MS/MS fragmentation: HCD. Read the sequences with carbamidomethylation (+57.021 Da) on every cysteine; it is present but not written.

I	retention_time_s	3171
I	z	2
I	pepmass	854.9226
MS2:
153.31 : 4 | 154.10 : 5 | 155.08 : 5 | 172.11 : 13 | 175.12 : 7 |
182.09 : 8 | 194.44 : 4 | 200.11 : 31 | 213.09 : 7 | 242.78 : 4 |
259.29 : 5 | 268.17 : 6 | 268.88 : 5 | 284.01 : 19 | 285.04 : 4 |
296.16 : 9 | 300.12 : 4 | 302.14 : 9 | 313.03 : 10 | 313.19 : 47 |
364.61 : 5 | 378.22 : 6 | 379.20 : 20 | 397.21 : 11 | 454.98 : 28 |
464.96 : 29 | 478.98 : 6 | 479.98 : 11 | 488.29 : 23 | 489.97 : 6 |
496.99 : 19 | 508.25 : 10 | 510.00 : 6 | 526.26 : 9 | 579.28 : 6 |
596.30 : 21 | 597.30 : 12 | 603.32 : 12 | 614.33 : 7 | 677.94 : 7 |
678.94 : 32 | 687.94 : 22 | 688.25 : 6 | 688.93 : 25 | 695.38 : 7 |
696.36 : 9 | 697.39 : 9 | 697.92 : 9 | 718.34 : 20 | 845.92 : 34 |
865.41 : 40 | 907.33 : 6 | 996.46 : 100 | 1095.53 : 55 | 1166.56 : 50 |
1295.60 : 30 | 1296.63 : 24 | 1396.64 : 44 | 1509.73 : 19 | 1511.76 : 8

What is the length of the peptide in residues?
The peptide is 15 residues long.

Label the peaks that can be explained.
y1 +R at 175.12 | y4 +AIE at 488.29 | y5 +D at 603.32 | y6 +D at 718.34 | y7 +F at 865.41 | y8 +M at 996.46 | y9 +V at 1095.53 | y10 +A at 1166.56 | y11 +E at 1295.60 | y12 +T at 1396.64 | y13 +L at 1509.73 | b2 +QA at 200.11 | b3 +L at 313.19 | b6 +TEA at 614.33 | b2-18 at 182.09 | b3-17 at 296.16 | b4-17 at 397.21 | b5-17 at 526.26 | b6-18 at 596.30 | b6-17 at 597.30 | b7-18 at 695.38 | b7-17 at 696.36 | a2 at 172.11 | prec-18^2+ at 845.92 | TEA internal at 302.14

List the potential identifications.
QALTEAVMFDDAIER [99%]

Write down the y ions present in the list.
y1, y4, y5, y6, y7, y8, y9, y10, y11, y12 and y13.

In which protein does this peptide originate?
Intestinal-type alkaline phosphatase (ALPI, P09923), residues 345 to 359.

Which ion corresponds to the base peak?
At m/z 996.46 the ion is y8, which denotes the last 8 residues (MFDDAIER), charge 1+.